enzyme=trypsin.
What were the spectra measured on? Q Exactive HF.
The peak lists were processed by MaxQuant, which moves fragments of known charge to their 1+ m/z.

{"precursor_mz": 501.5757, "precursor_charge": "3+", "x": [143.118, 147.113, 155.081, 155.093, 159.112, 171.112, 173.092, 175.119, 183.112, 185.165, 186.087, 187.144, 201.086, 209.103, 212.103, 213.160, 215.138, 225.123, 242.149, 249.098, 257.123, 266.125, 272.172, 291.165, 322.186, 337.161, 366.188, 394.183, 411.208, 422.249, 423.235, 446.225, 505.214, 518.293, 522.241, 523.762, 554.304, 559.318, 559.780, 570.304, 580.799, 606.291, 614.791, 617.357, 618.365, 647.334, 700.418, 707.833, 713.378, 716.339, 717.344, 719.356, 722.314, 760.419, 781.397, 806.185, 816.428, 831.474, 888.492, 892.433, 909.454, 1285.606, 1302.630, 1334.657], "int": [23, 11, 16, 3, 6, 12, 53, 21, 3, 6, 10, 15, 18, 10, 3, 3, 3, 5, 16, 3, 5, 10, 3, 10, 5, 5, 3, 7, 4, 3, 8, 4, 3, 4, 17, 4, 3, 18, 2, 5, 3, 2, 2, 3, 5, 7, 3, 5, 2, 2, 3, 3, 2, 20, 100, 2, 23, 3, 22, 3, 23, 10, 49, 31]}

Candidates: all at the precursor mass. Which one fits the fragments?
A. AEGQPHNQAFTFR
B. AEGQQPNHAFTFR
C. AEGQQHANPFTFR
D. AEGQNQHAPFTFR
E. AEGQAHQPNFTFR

E - AEGQAHQPNFTFR. Matches among the b and y ions: 7 for A, 8 for B, 9 for C, 7 for D and 11 for E.

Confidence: 99%
Matched peaks: a2 173.092; y1 175.119; int GQ 186.087; b2 201.086; int AH 209.103; int PN 212.103; int GQA 257.123; int HQ 266.125; y2 322.186; int QAH 337.161; int GQAH 394.183; y3 423.235; y7-18^2+ 446.225; y8^2+ 523.762; y4 570.304; y10-17^2+ 614.791; y12-17^2+ 707.833; y12^2+ 716.339; b7 722.314; y6 781.397; y7-17 892.433; y7 909.454; y11-17 1285.606; y11 1302.630